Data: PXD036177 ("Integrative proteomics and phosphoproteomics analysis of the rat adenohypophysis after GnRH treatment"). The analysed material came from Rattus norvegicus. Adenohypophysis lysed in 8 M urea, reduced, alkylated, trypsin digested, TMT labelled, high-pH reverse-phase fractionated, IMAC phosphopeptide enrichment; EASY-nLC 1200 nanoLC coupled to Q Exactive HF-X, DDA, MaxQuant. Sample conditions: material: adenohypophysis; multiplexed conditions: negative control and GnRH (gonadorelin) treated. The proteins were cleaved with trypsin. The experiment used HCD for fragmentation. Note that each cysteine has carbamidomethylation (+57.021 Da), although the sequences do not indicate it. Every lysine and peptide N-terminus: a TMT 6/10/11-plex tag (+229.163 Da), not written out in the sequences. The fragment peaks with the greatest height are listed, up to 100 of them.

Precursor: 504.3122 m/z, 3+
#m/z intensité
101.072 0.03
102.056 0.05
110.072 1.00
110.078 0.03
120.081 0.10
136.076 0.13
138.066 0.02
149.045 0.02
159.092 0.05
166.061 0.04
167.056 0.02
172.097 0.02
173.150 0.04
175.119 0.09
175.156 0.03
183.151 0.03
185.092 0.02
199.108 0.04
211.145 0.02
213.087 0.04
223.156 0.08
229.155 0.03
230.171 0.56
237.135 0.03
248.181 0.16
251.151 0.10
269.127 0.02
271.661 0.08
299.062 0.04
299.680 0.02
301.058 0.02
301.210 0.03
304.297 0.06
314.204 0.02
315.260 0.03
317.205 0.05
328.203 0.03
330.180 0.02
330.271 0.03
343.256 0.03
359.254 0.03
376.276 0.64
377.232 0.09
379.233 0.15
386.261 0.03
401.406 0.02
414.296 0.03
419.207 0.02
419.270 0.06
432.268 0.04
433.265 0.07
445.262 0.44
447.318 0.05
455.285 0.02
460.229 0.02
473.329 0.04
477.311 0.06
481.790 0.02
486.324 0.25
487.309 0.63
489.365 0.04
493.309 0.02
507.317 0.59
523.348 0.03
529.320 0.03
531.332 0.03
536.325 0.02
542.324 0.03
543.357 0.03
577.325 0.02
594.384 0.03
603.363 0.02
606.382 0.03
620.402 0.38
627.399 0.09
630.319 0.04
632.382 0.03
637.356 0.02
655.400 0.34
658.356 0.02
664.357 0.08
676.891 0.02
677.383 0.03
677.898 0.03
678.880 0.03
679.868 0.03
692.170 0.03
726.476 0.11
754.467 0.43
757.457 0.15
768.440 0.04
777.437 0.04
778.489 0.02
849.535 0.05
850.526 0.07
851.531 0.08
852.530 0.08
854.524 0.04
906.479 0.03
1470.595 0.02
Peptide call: SQPLVHLMK
Probability: 99%
Mods: only the fixed ones | Theoretical neutral mass: 1509.9107 Da | Intensity explained: 56% | Backbone bonds with an ion: 7 of 8 | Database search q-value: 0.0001 | Source protein: SEC24 homolog B, COPII coat complex component (Sec24b, A0ABK0LR69) | Protein positions: 1123-1131
Identified fragments:
101.072 immonium Q
110.072 immonium H
183.151 PL-CO internal
211.145 PL internal
223.156 HL-CO internal
230.171 tag ion
237.135 VH internal
251.151 HL internal
317.205 b1
376.276 y1
379.233 y4 2+
445.262 b2
507.317 y2
620.402 y3
655.400 b4
726.476 a5
754.467 b5
757.457 y4